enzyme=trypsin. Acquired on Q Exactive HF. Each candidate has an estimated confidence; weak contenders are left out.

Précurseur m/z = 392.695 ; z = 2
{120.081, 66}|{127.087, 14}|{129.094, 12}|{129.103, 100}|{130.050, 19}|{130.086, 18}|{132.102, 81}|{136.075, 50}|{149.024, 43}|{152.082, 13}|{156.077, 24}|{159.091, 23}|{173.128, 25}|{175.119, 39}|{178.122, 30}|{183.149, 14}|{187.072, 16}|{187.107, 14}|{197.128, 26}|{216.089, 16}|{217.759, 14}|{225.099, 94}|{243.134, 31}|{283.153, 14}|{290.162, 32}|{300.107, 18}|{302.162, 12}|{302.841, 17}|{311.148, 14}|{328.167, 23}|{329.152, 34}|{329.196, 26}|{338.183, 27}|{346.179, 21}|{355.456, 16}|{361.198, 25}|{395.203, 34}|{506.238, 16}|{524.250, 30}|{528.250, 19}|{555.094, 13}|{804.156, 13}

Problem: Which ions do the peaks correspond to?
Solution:
y1: 132.102
b2: 225.099
b3: 338.183
b4: 395.203
b5: 524.250
y2-H2O: 243.134
b5-H2O: 506.238

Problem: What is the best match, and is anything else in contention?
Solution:
#1 HSIGEEL, 95%